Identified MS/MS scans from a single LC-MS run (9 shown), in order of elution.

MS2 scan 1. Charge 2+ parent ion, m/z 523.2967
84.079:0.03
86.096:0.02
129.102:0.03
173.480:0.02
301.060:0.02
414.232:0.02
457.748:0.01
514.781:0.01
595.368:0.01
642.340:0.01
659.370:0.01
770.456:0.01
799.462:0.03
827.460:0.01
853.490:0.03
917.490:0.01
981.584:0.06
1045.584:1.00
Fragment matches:
m/z 86.096: imm L/I
m/z 414.232: b7^2+
m/z 457.748: b8^2+
m/z 514.781: p-NH3^2+
m/z 595.368: b5-CH4SO
m/z 642.340: b5-NH3
m/z 659.370: b5
m/z 770.456: y7
m/z 799.462: a7
m/z 827.460: b7
m/z 853.490: y8-CH4SO
m/z 917.490: y8
m/z 1045.584: p
Top hit: KM(+15.99)IRNPASL
Estimated probability: 0.90
Precursor error: +3.7 ppm
Explained intensity: 88%
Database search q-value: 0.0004

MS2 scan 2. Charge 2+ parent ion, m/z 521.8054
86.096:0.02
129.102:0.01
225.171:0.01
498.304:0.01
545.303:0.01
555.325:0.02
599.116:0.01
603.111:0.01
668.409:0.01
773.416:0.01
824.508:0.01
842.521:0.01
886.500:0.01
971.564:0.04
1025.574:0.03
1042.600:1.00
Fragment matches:
m/z 86.096: imm L/I
m/z 498.304: b4
m/z 545.303: y5
m/z 555.325: b5
m/z 668.409: b6
m/z 773.416: y7
m/z 824.508: b7
m/z 886.500: y8
m/z 1042.600: p
Top hit: RLVEGLREA
Estimated probability: 0.90
Precursor error: +3.0 ppm
Explained intensity: 89%
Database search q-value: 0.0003
Taxon: Homo sapiens

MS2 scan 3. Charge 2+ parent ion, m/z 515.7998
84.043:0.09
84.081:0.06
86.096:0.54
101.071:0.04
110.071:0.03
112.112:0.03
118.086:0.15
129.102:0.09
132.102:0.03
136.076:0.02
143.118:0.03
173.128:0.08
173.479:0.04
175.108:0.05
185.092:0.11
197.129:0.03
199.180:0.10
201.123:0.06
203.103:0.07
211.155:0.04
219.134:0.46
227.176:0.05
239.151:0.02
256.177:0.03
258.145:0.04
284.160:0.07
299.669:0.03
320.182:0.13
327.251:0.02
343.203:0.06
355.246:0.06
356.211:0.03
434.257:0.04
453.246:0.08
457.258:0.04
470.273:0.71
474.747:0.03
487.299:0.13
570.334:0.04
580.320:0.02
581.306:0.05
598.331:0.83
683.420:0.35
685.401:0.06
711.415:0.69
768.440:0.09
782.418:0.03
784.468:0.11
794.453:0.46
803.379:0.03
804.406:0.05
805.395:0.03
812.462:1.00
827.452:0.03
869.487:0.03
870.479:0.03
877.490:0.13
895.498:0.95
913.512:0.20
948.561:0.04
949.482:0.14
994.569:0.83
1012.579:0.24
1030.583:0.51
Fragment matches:
m/z 84.043: imm Q-NH3
m/z 86.096: imm L/I
m/z 101.071: imm Q
m/z 118.086: y1
m/z 175.108: internal-TT-CO
m/z 185.092: internal-TT-H2O
m/z 201.123: y2-H2O
m/z 203.103: internal-TT
m/z 219.134: y2
m/z 239.151: b2-NH3
m/z 256.177: b2
m/z 299.669: b5^2+
m/z 320.182: y3
m/z 327.251: a3
m/z 355.246: b3
m/z 356.211: b6^2+
m/z 453.246: b4-NH3
m/z 457.258: b8^2+
m/z 470.273: b4
m/z 570.334: a5
m/z 580.320: b5-H2O
m/z 581.306: b5-NH3
m/z 598.331: b5
m/z 683.420: a6
m/z 711.415: b6
m/z 784.468: a7
m/z 794.453: b7-H2O
m/z 812.462: b7
m/z 895.498: b8-H2O
m/z 913.512: b8
m/z 1030.583: p
Top hit: RVVDQITTV
Estimated probability: 0.99
Precursor error: +3.1 ppm
Explained intensity: 74%
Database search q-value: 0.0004
Taxon: Homo sapiens

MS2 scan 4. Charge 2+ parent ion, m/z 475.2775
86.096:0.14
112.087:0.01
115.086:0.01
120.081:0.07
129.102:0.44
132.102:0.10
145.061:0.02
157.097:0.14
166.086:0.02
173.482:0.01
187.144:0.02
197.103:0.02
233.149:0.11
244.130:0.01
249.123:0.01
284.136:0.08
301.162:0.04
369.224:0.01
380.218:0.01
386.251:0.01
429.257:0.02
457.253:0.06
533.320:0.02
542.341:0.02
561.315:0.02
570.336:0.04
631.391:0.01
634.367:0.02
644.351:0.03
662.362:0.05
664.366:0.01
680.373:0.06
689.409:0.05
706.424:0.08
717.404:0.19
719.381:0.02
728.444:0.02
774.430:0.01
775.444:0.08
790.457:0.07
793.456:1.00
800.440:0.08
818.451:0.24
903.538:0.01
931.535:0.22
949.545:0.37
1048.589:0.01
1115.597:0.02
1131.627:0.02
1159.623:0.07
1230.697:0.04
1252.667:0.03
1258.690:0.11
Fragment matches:
m/z 86.096: imm L/I
m/z 112.087: imm R-NH3
m/z 120.081: imm F
m/z 129.102: a2
m/z 132.102: y1
m/z 145.061: internal-SG
m/z 157.097: b2
m/z 233.149: y2
m/z 244.130: b3
m/z 249.123: internal-FT
m/z 301.162: internal-SGR
m/z 380.218: y3
m/z 429.257: a5
m/z 457.253: b5
m/z 542.341: a6
m/z 570.336: b6
m/z 631.391: y5-H2O
m/z 689.409: a7
m/z 706.424: y6
m/z 717.404: b7
m/z 775.444: y7-H2O
m/z 790.457: a8
m/z 793.456: y7
m/z 800.440: b8-H2O
m/z 818.451: b8
m/z 949.545: p
Top hit: GVSGRIFTI
Estimated probability: 0.99
Precursor error: +1.2 ppm
Explained intensity: 78%
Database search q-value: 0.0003
Taxon: Homo sapiens

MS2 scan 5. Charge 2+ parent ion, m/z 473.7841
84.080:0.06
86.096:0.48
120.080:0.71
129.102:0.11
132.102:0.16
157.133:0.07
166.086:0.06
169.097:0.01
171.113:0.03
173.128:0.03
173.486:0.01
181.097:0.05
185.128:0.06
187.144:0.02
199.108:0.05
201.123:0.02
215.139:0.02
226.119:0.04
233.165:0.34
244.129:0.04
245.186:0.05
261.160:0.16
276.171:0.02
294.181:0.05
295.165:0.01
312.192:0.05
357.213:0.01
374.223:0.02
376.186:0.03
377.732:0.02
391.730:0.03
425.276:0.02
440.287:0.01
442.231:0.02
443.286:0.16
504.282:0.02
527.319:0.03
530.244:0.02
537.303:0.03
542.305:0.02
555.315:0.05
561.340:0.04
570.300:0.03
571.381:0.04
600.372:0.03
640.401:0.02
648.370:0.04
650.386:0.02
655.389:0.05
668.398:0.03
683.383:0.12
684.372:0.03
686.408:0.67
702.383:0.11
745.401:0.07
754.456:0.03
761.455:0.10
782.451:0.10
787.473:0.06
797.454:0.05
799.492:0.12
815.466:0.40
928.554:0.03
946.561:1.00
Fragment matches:
m/z 84.080: imm K-NH3
m/z 86.096: imm L/I
m/z 120.080: imm F
m/z 132.102: y1
m/z 171.113: internal-PT-CO
m/z 181.097: internal-PT-H2O
m/z 187.144: internal-TL-CO
m/z 199.108: internal-PT
m/z 215.139: internal-TL
m/z 233.165: a2
m/z 244.129: b4-NH3^2+
m/z 245.186: y2
m/z 261.160: b2
m/z 294.181: internal-PTL-H2O
m/z 312.192: internal-PTL
m/z 357.213: internal-LDK
m/z 376.186: b3
m/z 425.276: y4-H2O
m/z 440.287: internal-KPTL
m/z 442.231: internal-DKPT
m/z 443.286: y4
m/z 504.282: b4
m/z 571.381: y5
m/z 668.398: y6-H2O
m/z 684.372: b6-H2O
m/z 686.408: y6
m/z 702.383: b6
m/z 787.473: a7
m/z 797.454: b7-H2O
m/z 799.492: y7
m/z 815.466: b7
m/z 946.561: p
Top hit: FLDKPTLL
Estimated probability: 0.99
Precursor error: +0.1 ppm
Explained intensity: 79%
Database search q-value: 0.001
Taxon: Homo sapiens

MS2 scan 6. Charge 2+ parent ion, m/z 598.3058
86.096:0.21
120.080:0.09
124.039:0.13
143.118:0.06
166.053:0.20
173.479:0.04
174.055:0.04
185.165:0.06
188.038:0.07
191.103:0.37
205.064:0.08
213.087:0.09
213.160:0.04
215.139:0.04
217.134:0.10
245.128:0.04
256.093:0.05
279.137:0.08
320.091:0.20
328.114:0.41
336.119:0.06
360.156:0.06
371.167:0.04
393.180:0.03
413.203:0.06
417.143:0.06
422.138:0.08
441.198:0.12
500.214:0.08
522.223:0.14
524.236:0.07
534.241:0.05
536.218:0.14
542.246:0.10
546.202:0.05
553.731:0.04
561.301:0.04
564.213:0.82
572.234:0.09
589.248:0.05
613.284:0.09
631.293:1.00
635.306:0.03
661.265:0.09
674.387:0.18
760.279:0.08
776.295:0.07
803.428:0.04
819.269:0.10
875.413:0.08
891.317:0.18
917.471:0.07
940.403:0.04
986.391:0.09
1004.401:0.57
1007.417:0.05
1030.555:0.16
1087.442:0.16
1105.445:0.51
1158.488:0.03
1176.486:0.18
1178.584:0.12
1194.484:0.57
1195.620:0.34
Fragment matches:
m/z 86.096: imm L/I
m/z 166.053: y1
m/z 185.165: a2
m/z 213.160: b2
m/z 215.139: y2-CH4SO
m/z 279.137: y2
m/z 393.180: y3
m/z 522.223: y4
m/z 561.301: b5
m/z 635.306: y5
m/z 674.387: b6
m/z 803.428: b7
m/z 917.471: b8
m/z 1030.555: b9
Top hit: VLGQYIENLM(+15.99)
Estimated probability: 0.90
Precursor error: +1.3 ppm
Explained intensity: 14%
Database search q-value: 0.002
Taxon: Homo sapiens
Probably co-isolated: GM(+15.99)DPFPDDLTA, charge 2, m/z 597.75; its peaks: y2 191.103, b2 205.064, b3 320.091, b4 417.143, y5 534.241, b5 564.213, y6 631.293, b6 661.265, b7 776.295, y8 875.413, b8 891.317, b9 1004.401, b10 1105.445

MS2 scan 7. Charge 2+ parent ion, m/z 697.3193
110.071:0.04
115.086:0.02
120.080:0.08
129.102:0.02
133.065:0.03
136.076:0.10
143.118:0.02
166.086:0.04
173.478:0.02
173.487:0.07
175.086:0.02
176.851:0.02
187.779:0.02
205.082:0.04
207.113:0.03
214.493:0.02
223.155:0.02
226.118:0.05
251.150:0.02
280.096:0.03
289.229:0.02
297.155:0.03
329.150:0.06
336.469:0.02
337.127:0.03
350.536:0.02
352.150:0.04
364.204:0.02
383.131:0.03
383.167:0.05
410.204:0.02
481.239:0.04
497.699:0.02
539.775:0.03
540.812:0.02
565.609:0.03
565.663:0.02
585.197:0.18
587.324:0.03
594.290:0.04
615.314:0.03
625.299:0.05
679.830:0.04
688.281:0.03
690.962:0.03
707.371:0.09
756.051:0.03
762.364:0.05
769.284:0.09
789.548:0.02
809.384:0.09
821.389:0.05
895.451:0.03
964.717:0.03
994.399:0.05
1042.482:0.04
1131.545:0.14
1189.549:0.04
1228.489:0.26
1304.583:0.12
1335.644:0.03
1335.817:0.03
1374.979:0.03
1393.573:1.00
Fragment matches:
m/z 110.071: imm H
m/z 120.080: imm F
m/z 205.082: y2
m/z 223.155: a2
m/z 251.150: b2
m/z 352.150: y3
m/z 594.290: b5
m/z 707.371: b6
m/z 895.451: b8
m/z 1042.482: b9
m/z 1189.549: b10
m/z 1304.583: b11
Top hit: HILDDISTM(+15.99)FDA
Estimated probability: 0.99
Precursor error: +0.7 ppm
Explained intensity: 15%
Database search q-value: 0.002
Taxon: Homo sapiens

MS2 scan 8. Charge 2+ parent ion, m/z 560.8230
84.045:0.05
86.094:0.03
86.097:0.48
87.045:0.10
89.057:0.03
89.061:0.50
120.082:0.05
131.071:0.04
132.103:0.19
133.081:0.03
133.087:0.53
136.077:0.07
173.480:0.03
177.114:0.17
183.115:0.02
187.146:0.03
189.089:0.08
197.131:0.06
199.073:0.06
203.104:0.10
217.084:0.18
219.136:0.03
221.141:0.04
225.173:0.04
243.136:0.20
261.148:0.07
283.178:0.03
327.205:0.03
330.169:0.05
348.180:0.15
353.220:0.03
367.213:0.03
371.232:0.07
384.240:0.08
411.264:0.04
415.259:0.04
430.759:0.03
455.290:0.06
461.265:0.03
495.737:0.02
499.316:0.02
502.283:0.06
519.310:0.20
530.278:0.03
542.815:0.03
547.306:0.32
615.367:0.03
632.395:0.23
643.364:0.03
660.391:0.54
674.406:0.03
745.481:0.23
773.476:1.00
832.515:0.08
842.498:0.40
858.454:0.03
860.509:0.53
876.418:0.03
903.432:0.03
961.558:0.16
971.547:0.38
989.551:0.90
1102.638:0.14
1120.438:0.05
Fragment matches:
m/z 84.045: imm E-H2O
m/z 86.097: imm L/I
m/z 132.103: y1
m/z 136.077: imm Y
m/z 189.089: internal-SE-CO
m/z 199.073: internal-SE-H2O
m/z 217.084: internal-SE
m/z 243.136: y2-H2O
m/z 261.148: y2
m/z 330.169: y3-H2O
m/z 348.180: y3
m/z 367.213: b3-NH3
m/z 384.240: b3
m/z 430.759: b7^2+
m/z 461.265: y4
m/z 519.310: a4
m/z 530.278: b4-NH3
m/z 547.306: b4
m/z 632.395: a5
m/z 643.364: b5-NH3
m/z 660.391: b5
m/z 745.481: a6
m/z 773.476: b6
m/z 832.515: a7
m/z 842.498: b7-H2O
m/z 860.509: b7
m/z 961.558: a8
m/z 971.547: b8-H2O
m/z 989.551: b8
Top hit: RLNYLLSEL
Estimated probability: 0.99
Precursor error: +2.4 ppm
Explained intensity: 72%
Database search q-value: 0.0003
Taxon: Homo sapiens

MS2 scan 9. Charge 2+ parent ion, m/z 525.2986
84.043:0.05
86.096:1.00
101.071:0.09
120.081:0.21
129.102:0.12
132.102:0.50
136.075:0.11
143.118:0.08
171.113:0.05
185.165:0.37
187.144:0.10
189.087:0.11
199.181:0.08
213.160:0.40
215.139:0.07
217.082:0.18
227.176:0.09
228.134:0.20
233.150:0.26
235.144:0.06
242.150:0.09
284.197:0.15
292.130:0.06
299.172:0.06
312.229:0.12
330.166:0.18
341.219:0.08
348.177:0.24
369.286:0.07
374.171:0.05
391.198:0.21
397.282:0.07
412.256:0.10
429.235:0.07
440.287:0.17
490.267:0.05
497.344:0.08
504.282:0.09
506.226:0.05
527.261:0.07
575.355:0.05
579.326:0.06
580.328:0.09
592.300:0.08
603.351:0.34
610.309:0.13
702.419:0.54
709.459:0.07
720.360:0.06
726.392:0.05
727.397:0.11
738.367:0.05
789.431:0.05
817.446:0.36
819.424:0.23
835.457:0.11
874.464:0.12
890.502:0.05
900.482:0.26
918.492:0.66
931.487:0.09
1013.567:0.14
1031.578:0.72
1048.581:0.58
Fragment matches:
m/z 84.043: imm Q-NH3
m/z 86.096: imm L/I
m/z 101.071: imm Q
m/z 132.102: y1
m/z 136.075: imm Y
m/z 185.165: a2
m/z 189.087: internal-DT-CO
m/z 213.160: b2
m/z 215.139: y2-H2O
m/z 217.082: internal-DT
m/z 228.134: internal-VQ
m/z 233.150: y2
m/z 292.130: internal-QY
m/z 312.229: b3
m/z 330.166: y3-H2O
m/z 341.219: internal-LVQ
m/z 348.177: y3
m/z 391.198: internal-VQY
m/z 429.235: y4-H2O
m/z 440.287: b4
m/z 490.267: internal-VQYV
m/z 504.282: internal-LVQY
m/z 506.226: internal-QYVD
m/z 575.355: a5
m/z 592.300: y5-H2O
m/z 603.351: b5
m/z 610.309: y5
m/z 702.419: b6
m/z 720.360: y6-H2O
m/z 738.367: y6
m/z 817.446: b7
m/z 819.424: y7-H2O
m/z 890.502: a8
m/z 900.482: b8-H2O
m/z 918.492: b8
Top hit: VLVQYVDTL
Estimated probability: 0.99
Precursor error: +2.1 ppm
Explained intensity: 67%
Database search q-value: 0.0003
Taxon: Homo sapiens

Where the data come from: Species of origin: Homo sapiens. The sample: run type: fraction series; strain: SK-N-MC expressing HLA-A*02:01; material: cells; health: Ewing sarcoma; treatment: untreated; extract: HLA class I peptides (bb7.2 immunoprecipitation); fraction: 5. A protease was not used on the sample before the peptides were measured. Recorded on Orbitrap Fusion.